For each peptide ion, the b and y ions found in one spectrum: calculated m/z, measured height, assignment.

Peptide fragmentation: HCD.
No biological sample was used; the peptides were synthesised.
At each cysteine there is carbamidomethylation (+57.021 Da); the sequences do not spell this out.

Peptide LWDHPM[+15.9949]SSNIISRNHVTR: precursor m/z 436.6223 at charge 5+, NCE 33
175.12 369 <y1+>;
276.17 143 <y2+>;
300.17 39 <b2+>;
328.19 42 <y8+++>;
365.88 28 <y9+++>;
375.24 94 <y3+>;
391.72 33 <y6++>;
435.24 856 <y7++>;
491.78 1000 <y8++>;
512.29 42 <y4+>;
543.28 170 <y14+++>;
548.32 224 <y9++>;
552.26 29 <b4+>;
605.34 186 <y10++>;
626.34 60 <y5+>;
627.31 52 <y16+++>;
648.86 61 <y11++>;
692.38 103 <y12++>;
765.89 36 <y13++>;
782.44 144 <y6+>;
814.42 52 <y14++>;
1084.45 26 <b9+>

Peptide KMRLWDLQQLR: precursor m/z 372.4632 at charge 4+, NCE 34
144.61 5 <y2++>;
175.12 1000 <y1+>;
265.17 23 <b4++>;
288.20 656 <y2+>;
358.21 42 <b5++>;
415.72 387 <b6++>;
472.26 86 <b7++>;
529.33 18 <b4+>;
536.29 17 <b8++>;
536.30 17 <y8++>;
544.32 25 <y4+>;
830.43 87 <b6+>;
943.52 8 <b7+>

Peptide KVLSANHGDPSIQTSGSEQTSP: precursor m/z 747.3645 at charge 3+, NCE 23
116.07 1000 <y1+>;
203.10 498 <y2+>;
304.15 59 <y3+>;
432.21 44 <y4+>;
461.74 142 <b9++>;
553.78 68 <b11++>;
610.33 216 <b12++>;
724.88 167 <b14++>;
768.39 138 <b15++>;
796.90 94 <b16++>;
840.42 220 <b17++>;
904.94 333 <b18++>;
922.47 211 <b9+>;
968.97 603 <b19++>;
1019.50 550 <b20++>;
1063.01 856 <b21++>

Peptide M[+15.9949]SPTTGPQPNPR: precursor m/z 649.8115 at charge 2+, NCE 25
175.12 26 <y1+>;
235.07 240 <b2+>;
272.17 108 <y2+>;
332.13 19 <b3+>;
433.18 25 <b4+>;
483.27 249 <y4+>;
532.78 1000 <y10++>;
534.22 60 <b5+>;
576.29 20 <y11++>;
591.24 23 <b6+>;
708.38 215 <y6+>;
765.40 334 <y7+>;
816.36 75 <b8+>;
866.45 147 <y8+>;
967.50 29 <y9+>;
1064.55 309 <y10+>;
1151.58 19 <y11+>